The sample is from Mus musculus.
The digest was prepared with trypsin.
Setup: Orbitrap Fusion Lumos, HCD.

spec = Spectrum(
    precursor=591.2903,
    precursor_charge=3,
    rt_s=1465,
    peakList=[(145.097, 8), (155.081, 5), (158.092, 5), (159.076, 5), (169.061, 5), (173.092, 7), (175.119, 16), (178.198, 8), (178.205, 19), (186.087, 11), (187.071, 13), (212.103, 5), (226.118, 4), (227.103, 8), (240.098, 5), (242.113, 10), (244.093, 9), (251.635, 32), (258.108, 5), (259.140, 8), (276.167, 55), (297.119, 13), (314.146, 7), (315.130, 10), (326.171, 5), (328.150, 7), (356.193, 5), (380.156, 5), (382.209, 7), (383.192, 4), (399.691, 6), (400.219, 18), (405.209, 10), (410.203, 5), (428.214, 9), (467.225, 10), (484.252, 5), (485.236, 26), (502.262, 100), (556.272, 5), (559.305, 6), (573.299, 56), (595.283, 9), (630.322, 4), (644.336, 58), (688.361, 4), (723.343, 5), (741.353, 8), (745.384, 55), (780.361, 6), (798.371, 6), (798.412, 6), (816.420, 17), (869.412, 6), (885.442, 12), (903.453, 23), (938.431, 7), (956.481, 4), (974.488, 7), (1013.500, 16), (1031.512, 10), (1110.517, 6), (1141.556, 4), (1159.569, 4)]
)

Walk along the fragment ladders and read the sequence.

Precursor neutral mass is 1770.849 Da (m/z 591.2903, charge state 3+).

y series read C-terminus first; origin at water plus a proton (19.018):
y1 175.119: +156.101 = R
y2 276.167: +101.048 = T
y3 405.209: +129.042 = E
y4 502.262: +97.053 = P
y5 573.299: +71.037 = A
y6 644.336: +71.037 = A
y7 745.384: +101.048 = T
y8 816.420: +71.036 = A
y9 903.453: +87.033 = S
y10 974.488: +71.035 = A
y11 1031.512: +57.024 = G
y12 1159.569: +128.057 = Q
MH+ exceeds the last y ion by 612.29, corresponding to a stretch that the mass alone does not identify

The b series goes from the N-terminus, and its starting value is a proton (1.007):
b? 258.108: +257.101 = a gap that may be A + W, or C(+57.02) + P, or E + Q (this step gives no order)
b? 315.130: +57.022 = G
b? 428.214: +113.084 = L/I
b? 485.236: +57.022 = G
b? 741.353: +256.117 = tentatively Q + Q
b? 798.371: +57.018 = G
b? 869.412: +71.041 = A

b 485.236 plus y 1159.569 differs from the neutral mass plus two protons by 128.06 = Q

Combined: <257.101>GLGQQGASATAAPETR. These steps give only the mass of each gap. L is written for L/I.

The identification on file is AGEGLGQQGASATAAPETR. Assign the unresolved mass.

Gap 257.101 -> AGE (257.101)
Total: 1770.850 Da calculated, 1770.849 Da from the precursor.

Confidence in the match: very strong
Peak annotations:
m/z 175.119: y1
m/z 276.167: y2
m/z 405.209: y3
m/z 502.262: y4
m/z 251.635: y4^2
m/z 573.299: y5
m/z 644.336: y6
m/z 745.384: y7
m/z 816.420: y8
m/z 903.453: y9
m/z 974.488: y10
m/z 1031.512: y11
m/z 1159.569: y12
m/z 258.108: b3
m/z 315.130: b4
m/z 428.214: b5
m/z 485.236: b6
m/z 741.353: b8
m/z 798.371: b9
m/z 869.412: b10
m/z 158.092: y1-17
m/z 259.140: y2-17
m/z 484.252: y4-18
m/z 556.272: y5-17
m/z 798.412: y8-18
m/z 885.442: y9-18
m/z 956.481: y10-18
m/z 1013.500: y11-18
m/z 1141.556: y12-18
m/z 240.098: b3-18
m/z 297.119: b4-18
m/z 410.203: b5-18
m/z 467.225: b6-18
m/z 595.283: b7-18
m/z 723.343: b8-18
m/z 780.361: b9-18
m/z 938.431: b11-18
m/z 1110.517: b13-18
m/z 400.219: a5
m/z 145.097: int AT-28
m/z 155.081: int AT-18
m/z 159.076: int AS
m/z 169.061: int GE-18
m/z 173.092: int AT
m/z 186.087: int GQ
m/z 187.071: int GE
m/z 227.103: int PE
m/z 244.093: int GEG
m/z 314.146: int GQQ
m/z 328.150: int PET
m/z 356.193: int GLGQ